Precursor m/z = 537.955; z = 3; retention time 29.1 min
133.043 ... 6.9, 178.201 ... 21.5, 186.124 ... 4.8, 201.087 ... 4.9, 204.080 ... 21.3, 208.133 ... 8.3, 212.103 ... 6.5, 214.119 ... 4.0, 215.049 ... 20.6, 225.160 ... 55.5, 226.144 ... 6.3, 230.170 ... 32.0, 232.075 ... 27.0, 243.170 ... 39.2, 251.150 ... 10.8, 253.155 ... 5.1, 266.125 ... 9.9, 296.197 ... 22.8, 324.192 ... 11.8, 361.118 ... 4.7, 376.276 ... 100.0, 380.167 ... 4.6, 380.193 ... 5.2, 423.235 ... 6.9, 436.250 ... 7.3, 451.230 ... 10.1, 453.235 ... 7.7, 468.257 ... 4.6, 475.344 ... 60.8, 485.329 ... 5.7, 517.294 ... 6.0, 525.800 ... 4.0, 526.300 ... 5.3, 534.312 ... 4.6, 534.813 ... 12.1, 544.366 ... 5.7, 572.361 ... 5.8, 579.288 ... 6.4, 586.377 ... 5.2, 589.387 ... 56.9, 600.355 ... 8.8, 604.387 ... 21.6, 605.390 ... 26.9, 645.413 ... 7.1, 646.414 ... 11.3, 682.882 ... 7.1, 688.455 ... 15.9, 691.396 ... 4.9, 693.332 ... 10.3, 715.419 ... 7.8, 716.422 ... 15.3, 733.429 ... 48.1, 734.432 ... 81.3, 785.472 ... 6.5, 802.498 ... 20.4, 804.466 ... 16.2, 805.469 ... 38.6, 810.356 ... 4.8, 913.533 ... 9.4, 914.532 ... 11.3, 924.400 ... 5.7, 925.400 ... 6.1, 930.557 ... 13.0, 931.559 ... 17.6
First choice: AC[Carbamidomethyl]AELHQNVNVK[TMT6plex], 0.99
Modified residues: carbamidomethylation on C2 and a TMT 6/10/11-plex tag on K12
Elemental formula: C65[13C]4H115N20[15N]O21S
Theoretical neutral mass: 1610.8402 Da
Source protein: Vacuolar protein sorting-associated protein 35 (Vps35, Q9EQH3)
Observed mass: 1610.843 Da
Stretches of unproven order: A1-C2, A3-L5
Fragment ions: y1 = 376.276 | y2 = 475.344 | y3 = 589.387 | y4 = 688.455 | y5 = 802.498 | y6 = 930.557 | y7++ = 534.312 | b2 = 232.075 | b7 = 810.356 | b8 = 924.400 | y3-NH3 = 572.361 | y5-NH3 = 785.472 | y6-NH3 = 913.533 | y7-NH3++ = 525.800 | a2 = 204.080 | int(C[Carbamidomethyl]AE) = 361.118 | int(HQN) = 380.167 | int(ELH) = 380.193 | int(AELH) = 451.230 | Imm-C(cam) = 133.043 | intact tag = 230.170 | b8 isotope = 925.400

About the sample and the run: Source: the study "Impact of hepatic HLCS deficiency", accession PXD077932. The analysed material came from Mus musculus. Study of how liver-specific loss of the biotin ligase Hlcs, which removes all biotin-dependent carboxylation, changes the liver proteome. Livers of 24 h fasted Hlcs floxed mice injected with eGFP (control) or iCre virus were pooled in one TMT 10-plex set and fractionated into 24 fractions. Sample details: run type: fraction series; material: liver; genotype: Hlcs floxed; time: 24 h fasted; tmt mix: eGFP-injected control and iCre-injected Hlcs liver knockout; fraction: 24. Proteins were proteolysed with trypsin. The instrument in this experiment was Orbitrap Fusion Lumos; ions were fragmented by HCD.